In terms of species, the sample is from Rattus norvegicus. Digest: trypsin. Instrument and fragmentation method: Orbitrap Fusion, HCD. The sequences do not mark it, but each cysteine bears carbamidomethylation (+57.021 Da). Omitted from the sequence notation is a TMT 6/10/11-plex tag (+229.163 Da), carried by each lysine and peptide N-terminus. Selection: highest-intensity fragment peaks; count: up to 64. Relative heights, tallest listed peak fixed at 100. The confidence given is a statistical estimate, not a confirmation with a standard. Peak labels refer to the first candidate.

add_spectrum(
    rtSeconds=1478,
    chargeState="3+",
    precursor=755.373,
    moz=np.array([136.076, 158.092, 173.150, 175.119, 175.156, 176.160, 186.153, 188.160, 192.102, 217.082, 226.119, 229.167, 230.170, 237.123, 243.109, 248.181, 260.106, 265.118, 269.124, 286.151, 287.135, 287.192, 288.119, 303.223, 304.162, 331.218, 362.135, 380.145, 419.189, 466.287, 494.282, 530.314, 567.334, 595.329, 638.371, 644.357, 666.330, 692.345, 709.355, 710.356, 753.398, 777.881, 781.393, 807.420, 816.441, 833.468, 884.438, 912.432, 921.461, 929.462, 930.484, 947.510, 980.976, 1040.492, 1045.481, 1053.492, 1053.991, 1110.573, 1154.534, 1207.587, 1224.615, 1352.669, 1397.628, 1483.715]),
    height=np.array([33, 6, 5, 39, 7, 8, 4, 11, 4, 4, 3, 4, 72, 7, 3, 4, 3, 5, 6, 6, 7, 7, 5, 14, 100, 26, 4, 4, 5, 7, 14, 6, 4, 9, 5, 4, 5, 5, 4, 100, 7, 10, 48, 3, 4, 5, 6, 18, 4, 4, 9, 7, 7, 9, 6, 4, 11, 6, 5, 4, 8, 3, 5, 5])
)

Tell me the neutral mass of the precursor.
In daltons, 2263.097, from (m/z − 1.00728) × 3.

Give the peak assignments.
[(175.119, "y1"), (304.162, "y2"), (419.189, "y3"), (833.468, "y5"), (947.510, "y6"), (1110.573, "y7"), (1224.615, "y8"), (1352.669, "y9"), (1483.715, "y10"), (777.881, "y11++"), (331.218, "b1"), (494.282, "b2"), (595.329, "b3"), (710.356, "b4"), (781.393, "b5"), (912.432, "b6"), (1040.492, "b7"), (1154.534, "b8"), (980.976, "b13++"), (158.092, "y1-NH3"), (286.151, "y2-H2O"), (287.135, "y2-NH3"), (816.441, "y5-NH3"), (930.484, "y6-NH3"), (1207.587, "y8-NH3"), (692.345, "b4-H2O"), (303.223, "a1"), (466.287, "a2"), (567.334, "a3"), (753.398, "a5"), (884.438, "a6"), (217.082, "int. TD"), (237.123, "int. YT-CO"), (243.109, "int. QN"), (260.106, "int. MQ"), (265.118, "int. YT"), (288.119, "int. TDA"), (362.135, "int. YTD-H2O"), (380.145, "int. YTD"), (530.314, "int. GKD"), (644.357, "int. NGKD"), (136.076, "immonium Y"), (230.170, "cleaved tag")]

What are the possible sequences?
TYTDAMQNYNGKDER
Chance of being right: 99%
Alternatives: none

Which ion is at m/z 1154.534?
The ion b8 accounts for m/z 1154.534: the first 8 residues (TYTDAMQN), charge 1+.